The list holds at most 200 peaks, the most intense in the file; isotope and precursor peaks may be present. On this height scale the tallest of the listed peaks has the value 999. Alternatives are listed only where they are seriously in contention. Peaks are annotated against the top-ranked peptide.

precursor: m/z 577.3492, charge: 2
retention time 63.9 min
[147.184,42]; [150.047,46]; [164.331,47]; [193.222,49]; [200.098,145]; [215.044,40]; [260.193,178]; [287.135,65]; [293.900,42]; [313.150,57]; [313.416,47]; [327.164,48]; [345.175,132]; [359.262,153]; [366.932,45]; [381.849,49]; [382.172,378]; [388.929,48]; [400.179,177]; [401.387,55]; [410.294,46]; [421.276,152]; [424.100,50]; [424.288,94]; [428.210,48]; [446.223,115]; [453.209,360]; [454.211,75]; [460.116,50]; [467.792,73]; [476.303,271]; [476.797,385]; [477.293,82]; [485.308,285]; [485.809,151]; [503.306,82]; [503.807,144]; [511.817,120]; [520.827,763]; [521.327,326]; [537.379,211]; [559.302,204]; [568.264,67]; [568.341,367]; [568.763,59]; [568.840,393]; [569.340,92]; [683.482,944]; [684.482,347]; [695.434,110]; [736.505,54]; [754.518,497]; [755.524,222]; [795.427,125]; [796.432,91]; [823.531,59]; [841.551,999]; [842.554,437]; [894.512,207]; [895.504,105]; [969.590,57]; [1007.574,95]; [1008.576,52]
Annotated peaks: 260.193 y2 +LK; 359.262 y3 +V; 683.482 y6 +PKV; 754.518 y7 +A; 841.551 y8 +S; 421.276 y8^2; 969.590 y9 +Q; 485.308 y9^2; 520.827 y10^2 +A; 313.150 b3 +(ac)-AAQ; 400.179 b4 +S; 568.264 b6 +AP; 795.427 b8 +KV; 894.512 b9 +V; 1007.574 b10 +L; 823.531 y8-H2O; 476.303 y9-H2O^2; 476.797 y9-NH3^2; 511.817 y10-H2O^2; 382.172 b4-H2O; 453.209 b5-H2O; 568.341 precursor-H2O^2; 568.840 precursor-NH3^2; 287.135 int. AQS; 424.288 int. PKVV; 454.211 b5-H2O isotope; 485.809 y9^2 isotope; 521.327 y10^2 isotope; 569.340 precursor-NH3^2 isotope; 684.482 y6 isotope; 755.524 y7 isotope; 796.432 b8 isotope; 842.554 y8 isotope; 1008.576 b10 isotope
Top candidate: (ac)-AAQSAPKVVLK
Probability correct: 99%
Modifications: acetylation on the N-terminus | Formula: C52H92N14O15 | Calculated mass: 1152.6867 Da | Mass error: -2.4 ppm | Bonds covered: 9 of 10 | Source protein: Chromatin target of PRMT1 protein (CHTOP, Q9Y3Y2) | Protein's organism: Homo sapiens | Precursor neutral mass: 1152.684 Da

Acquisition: The sample analysed here came from Homo sapiens. Recorded for this sample: material: peripheral blood mononuclear cells; clinical group: acute myeloid leukemia; extract: HLA-bound peptides (immunoprecipitation). The peptides were not produced by a protease digestion step. Ion dissociation was performed by CID.